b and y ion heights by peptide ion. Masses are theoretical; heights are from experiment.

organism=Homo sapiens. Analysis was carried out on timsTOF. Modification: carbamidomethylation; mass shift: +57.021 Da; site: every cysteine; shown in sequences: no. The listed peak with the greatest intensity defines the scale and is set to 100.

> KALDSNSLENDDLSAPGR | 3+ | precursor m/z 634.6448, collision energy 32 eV
• 400.230	100 y4
• 487.262	82 y5
• 537.247	46 y10++
• 708.336	40 b13++
• 715.373	38 y7
• 716.357	63 b7
• 829.441	69 b8
• 830.400	21 y8
• 944.443	37 y9
• 958.484	31 b9
• 1073.486	25 y10
• 1302.581	39 b12

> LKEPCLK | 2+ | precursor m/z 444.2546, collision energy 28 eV
• 260.197	30 y2
• 371.229	22 b3
• 420.228	27 y3
• 468.282	15 b4
• 517.280	100 y4
• 628.312	69 b5
• 646.323	74 y5
• 774.418	26 y6

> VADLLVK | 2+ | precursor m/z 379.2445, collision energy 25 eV
• 286.140	58 b3
• 359.265	100 y3
• 512.308	77 b5
• 587.376	39 y5
• 658.413	54 y6

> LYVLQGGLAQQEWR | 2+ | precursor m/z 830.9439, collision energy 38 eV
• 277.155	39 b2
• 361.198	22 y2
• 376.223	73 b3
• 489.307	30 b4
• 490.241	55 y3
• 617.366	55 b5
• 618.299	100 y4
• 674.387	48 b6
• 731.409	29 b7
• 746.358	36 y5
• 817.395	41 y6
• 844.493	39 b8
• 915.530	25 b9
• 930.479	39 y7
• 987.501	41 y8
• 1043.588	18 b10
• 1044.522	71 y9
• 1171.647	27 b11
• 1172.581	52 y10
• 1285.665	33 y11
• 1300.690	37 b12
• 1384.733	36 y12

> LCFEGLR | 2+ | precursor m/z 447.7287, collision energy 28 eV
• 274.122	11 b2
• 345.224	6 y3
• 421.190	9 b3
• 474.267	47 y4
• 621.336	100 y5
• 781.366	46 y6

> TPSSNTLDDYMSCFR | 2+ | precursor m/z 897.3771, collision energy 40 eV
• 286.140	42 b3
• 373.172	76 b4
• 482.218	47 y3
• 487.215	44 b5
• 569.250	86 y4
• 588.262	54 b6
• 700.291	39 y5
• 701.346	71 b7
• 816.373	67 b8
• 863.354	95 y6
• 931.400	46 b9
• 978.381	88 y7
• 1093.408	100 y8
• 1094.464	34 b10
• 1206.492	33 y9
• 1225.504	78 b11
• 1307.539	42 y10
• 1595.646	54 y13
• 1619.635	40 b14